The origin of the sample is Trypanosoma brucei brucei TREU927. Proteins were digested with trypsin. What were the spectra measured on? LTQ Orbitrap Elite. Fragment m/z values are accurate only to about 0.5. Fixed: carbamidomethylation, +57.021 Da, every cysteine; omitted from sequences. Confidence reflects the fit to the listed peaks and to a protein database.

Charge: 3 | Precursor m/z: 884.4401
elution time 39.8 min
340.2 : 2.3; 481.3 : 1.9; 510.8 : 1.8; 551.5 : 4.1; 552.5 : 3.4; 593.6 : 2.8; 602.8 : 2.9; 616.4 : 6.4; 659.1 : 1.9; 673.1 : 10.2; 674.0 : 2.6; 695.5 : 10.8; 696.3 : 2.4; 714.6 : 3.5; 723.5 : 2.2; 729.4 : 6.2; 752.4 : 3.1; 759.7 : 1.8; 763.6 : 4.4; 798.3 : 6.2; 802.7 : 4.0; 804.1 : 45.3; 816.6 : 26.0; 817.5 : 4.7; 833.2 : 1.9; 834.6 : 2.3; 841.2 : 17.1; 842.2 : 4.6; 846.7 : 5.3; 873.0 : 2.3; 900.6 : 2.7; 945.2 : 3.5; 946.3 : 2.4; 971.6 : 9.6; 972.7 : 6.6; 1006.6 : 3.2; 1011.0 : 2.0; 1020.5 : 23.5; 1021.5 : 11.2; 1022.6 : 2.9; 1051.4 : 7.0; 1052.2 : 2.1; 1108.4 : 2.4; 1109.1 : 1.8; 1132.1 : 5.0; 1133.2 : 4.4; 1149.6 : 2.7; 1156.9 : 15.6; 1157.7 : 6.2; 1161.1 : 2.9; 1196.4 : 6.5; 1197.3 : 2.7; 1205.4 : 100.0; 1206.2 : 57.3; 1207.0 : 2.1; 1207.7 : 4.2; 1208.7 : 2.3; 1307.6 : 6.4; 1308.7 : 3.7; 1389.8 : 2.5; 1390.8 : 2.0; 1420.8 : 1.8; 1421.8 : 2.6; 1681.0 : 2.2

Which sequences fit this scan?
GGKPPNPSVHPYLTGEPCPLYGWK, high, 99%

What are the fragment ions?
b4 at 340.2, b6 at 551.5, b12^2 at 616.4, b13^2 at 673.1, b14^2 at 723.5, y6 at 763.6, y21^3 at 804.1, b16^2 at 816.6, b9 at 834.6, y14^2 at 841.2, b18^2 at 945.2, b10 at 971.6, b10 13C at 972.7, y8 at 1020.5, y8 13C at 1021.5, y9 at 1149.6, y20^2 at 1156.9, y21^2 at 1205.4, y11 at 1307.6, y11 13C at 1308.7, y12 at 1420.8, y14 at 1681.0

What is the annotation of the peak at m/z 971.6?
The ion observed at m/z 971.6 is b10. It represents the first 10 residues (GGKPPNPSVH), charge 1+.

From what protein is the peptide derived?
Uncharacterized protein (Tb11.01.1600, Q383U6), residues 110 to 133.